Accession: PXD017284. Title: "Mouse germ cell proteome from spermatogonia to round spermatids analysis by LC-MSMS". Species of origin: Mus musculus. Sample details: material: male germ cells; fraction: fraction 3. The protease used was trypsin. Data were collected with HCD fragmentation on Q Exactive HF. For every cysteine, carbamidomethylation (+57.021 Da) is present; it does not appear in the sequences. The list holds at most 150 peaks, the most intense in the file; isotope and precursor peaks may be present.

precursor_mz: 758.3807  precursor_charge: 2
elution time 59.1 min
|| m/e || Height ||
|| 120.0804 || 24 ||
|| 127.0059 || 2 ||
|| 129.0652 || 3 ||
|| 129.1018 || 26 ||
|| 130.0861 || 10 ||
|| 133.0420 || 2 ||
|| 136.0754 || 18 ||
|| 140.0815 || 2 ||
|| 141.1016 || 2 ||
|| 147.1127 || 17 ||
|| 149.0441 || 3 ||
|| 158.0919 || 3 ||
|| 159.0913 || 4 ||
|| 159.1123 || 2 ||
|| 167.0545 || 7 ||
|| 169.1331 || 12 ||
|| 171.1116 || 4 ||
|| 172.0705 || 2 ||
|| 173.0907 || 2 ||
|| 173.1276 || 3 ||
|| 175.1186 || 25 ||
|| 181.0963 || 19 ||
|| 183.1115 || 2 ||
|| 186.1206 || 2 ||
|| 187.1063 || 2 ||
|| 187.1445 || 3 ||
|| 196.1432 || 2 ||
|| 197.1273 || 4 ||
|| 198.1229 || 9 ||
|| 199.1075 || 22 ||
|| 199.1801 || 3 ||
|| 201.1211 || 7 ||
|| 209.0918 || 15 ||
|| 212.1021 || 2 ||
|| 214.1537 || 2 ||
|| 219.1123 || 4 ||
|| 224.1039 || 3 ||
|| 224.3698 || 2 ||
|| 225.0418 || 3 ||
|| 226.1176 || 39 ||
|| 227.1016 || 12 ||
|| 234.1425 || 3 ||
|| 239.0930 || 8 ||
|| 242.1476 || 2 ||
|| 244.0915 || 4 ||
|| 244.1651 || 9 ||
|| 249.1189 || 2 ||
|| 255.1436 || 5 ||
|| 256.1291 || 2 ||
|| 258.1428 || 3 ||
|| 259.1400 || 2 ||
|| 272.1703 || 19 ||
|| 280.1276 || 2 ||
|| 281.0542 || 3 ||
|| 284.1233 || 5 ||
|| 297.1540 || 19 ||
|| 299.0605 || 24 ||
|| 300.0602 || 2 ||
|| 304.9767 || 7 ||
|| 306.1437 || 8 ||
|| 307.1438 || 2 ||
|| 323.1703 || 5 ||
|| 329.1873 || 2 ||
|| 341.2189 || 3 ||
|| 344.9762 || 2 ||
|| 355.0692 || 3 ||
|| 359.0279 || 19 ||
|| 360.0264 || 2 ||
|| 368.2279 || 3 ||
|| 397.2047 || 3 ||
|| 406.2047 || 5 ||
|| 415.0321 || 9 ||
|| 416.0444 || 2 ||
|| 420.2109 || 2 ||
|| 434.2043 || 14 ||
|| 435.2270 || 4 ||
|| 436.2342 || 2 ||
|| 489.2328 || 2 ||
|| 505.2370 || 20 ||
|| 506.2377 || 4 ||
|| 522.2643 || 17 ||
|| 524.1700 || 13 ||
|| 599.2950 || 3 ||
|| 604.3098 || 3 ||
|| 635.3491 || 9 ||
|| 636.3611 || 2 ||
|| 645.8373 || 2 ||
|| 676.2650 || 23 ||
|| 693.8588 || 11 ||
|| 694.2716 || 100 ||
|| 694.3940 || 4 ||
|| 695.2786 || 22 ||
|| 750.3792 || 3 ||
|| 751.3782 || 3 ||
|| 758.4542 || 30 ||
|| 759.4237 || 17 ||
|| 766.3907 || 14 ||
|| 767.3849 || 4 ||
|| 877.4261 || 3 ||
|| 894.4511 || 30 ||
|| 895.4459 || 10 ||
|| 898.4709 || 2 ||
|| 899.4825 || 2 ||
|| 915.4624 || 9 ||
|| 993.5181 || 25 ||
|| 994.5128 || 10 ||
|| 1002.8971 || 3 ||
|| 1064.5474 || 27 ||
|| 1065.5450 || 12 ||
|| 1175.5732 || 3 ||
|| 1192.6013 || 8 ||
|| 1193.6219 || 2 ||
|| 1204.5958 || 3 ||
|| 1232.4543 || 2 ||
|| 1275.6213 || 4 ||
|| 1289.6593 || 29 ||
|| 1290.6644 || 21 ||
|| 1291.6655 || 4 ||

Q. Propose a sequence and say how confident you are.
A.
1. EPPQAVQMLSYPR (near certain)

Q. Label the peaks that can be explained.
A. y7 = 894.4511, y11 = 1289.6593, y9 = 1064.5474, y8 = 993.5181, y1 = 175.1186, a2 = 199.1075, y11 13C = 1290.6644, b5-H2O = 505.2370, y2 = 272.1703, int(PQA) = 297.1540, Y immonium = 136.0754, y4 = 522.2643, b2-H2O = 209.0918, y6 = 766.3907, b4-H2O = 434.2043, b2 = 227.1016, y9 13C = 1065.5450, y12++ = 693.8588, y8 13C = 994.5128, y5 = 635.3491, y10 = 1192.6013, b3-H2O = 306.1437, y2-NH3 = 255.1436, int(PPQ) = 323.1703, y11 13C2 = 1291.6655, b5-H2O 13C = 506.2377, y3 = 435.2270, y1-NH3 = 158.0919, y7-NH3 = 877.4261, b7 = 750.3792, b6-H2O = 604.3098, b7 13C = 751.3782, y10-NH3 = 1175.5732, b3-H2O 13C = 307.1438, y3 13C = 436.2342

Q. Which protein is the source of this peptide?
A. Predicted gene, 61610 (Gm61610, A0ABA7IXF1), residues 218 to 230.